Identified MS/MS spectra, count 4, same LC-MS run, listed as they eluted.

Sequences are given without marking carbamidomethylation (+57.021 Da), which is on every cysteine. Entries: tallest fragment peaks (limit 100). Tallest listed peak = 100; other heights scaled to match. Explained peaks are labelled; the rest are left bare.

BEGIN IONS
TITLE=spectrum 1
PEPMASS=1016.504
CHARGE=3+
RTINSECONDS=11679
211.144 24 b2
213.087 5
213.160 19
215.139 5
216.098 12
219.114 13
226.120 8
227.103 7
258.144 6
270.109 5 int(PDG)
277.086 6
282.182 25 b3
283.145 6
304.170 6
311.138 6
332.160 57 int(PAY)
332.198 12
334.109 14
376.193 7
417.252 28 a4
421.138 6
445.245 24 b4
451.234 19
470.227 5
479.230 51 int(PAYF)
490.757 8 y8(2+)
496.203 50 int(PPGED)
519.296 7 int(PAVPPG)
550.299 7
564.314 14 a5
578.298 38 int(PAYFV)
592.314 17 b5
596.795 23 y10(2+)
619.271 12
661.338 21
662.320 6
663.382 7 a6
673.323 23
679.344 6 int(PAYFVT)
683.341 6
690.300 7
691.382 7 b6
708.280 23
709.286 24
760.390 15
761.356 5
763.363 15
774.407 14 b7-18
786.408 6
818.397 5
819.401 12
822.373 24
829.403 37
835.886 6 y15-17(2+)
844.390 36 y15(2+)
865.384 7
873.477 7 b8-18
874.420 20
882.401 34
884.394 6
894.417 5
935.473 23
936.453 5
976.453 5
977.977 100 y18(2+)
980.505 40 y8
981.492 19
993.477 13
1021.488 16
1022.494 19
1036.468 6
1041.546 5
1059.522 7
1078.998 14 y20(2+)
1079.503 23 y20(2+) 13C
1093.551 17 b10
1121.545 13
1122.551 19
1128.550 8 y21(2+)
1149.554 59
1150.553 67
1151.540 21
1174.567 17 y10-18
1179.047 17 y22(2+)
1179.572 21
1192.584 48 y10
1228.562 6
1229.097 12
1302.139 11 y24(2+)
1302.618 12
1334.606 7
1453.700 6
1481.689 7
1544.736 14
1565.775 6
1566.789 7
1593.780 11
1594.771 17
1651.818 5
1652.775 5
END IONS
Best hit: IPAYFVTVSDPAVPPGEDPDGRYWVSGR
Assignment confidence: good

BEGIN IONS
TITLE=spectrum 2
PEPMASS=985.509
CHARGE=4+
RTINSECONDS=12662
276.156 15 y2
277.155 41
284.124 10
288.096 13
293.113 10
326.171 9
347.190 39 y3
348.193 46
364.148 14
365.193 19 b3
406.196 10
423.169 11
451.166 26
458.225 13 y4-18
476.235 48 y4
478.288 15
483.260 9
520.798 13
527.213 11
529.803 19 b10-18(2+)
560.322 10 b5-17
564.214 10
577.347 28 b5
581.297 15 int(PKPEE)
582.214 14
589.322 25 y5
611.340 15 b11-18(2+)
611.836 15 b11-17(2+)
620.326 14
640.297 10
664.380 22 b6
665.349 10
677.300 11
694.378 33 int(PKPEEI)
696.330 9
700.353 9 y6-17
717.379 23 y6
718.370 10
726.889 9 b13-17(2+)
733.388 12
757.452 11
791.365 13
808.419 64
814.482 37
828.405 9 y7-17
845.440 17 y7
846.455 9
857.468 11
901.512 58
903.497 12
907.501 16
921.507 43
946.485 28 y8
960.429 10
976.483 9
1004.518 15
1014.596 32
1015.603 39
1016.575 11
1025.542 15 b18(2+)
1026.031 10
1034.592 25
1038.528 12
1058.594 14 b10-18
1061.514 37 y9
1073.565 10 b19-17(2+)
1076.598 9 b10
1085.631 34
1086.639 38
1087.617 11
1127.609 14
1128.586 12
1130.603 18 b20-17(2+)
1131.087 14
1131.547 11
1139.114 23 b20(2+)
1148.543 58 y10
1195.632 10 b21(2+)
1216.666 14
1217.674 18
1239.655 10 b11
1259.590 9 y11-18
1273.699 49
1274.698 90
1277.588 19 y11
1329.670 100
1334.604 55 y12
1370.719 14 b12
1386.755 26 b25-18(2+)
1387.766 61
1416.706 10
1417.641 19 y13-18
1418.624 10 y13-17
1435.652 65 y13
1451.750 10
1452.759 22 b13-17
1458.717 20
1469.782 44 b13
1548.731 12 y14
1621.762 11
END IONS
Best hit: QVHLVSPLTTYMVPKPEEINLLTGESDTQQIEAEK picked at isotope +1
Assignment confidence: good

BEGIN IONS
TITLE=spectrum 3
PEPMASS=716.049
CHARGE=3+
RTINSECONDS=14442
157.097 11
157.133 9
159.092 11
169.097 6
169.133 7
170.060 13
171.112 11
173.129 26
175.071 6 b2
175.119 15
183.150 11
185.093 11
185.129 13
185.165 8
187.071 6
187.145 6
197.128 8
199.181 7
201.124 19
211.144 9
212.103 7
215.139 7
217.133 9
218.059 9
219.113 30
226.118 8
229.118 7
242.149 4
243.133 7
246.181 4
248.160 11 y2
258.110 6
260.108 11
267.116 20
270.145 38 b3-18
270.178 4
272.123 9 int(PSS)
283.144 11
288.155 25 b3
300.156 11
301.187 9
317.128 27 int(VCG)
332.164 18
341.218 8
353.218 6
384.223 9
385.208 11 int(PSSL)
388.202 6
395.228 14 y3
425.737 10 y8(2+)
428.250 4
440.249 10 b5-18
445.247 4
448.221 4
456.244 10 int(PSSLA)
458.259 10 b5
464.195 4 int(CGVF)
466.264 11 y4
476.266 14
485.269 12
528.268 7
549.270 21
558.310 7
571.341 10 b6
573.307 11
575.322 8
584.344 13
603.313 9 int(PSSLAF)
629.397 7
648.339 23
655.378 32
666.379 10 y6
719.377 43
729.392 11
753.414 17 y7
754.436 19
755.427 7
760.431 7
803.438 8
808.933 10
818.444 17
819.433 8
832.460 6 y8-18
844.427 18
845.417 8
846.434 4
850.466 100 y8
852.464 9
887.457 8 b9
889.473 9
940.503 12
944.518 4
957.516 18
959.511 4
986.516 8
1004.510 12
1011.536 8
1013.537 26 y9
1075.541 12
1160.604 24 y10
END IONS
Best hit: SSLIGIVCGVFYPSSLAFTK
Assignment confidence: firm

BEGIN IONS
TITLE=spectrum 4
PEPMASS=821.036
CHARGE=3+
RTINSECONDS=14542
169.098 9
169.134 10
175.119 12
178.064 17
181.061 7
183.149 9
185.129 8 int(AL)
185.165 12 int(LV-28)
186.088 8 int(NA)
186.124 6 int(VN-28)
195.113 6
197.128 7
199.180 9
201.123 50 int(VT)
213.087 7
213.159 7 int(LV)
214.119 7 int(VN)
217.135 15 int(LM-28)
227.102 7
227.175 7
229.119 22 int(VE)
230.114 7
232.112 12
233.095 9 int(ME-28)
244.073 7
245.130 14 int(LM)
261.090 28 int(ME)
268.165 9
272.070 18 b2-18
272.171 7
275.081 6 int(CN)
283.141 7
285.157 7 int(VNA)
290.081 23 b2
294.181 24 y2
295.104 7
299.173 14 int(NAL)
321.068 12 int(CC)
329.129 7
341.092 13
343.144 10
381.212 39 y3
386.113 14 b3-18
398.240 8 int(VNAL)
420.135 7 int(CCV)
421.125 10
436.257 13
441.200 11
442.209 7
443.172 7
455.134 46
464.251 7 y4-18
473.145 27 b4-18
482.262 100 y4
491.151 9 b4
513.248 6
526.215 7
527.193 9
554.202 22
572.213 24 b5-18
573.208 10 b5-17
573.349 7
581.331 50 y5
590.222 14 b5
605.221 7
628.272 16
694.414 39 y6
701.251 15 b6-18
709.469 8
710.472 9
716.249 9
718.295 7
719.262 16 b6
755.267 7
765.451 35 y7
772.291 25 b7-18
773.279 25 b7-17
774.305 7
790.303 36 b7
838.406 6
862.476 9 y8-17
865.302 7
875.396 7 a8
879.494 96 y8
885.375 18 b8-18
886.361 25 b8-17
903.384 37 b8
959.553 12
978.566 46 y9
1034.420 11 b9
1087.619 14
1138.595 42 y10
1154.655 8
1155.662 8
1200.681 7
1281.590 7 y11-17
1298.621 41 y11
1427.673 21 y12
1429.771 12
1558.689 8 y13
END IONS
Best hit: ECNSVEALMECCVNALVTSFK
Assignment confidence: firm

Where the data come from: The sample was sourced from Homo sapiens. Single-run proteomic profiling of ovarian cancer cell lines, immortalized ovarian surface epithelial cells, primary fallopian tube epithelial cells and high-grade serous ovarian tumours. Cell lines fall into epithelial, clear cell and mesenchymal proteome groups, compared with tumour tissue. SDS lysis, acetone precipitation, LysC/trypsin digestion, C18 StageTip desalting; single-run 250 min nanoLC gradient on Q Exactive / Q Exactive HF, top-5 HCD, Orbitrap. Conditions of this sample: material: cell line; strain: JHOS4. Protease: trypsin. Fragmentation | HCD.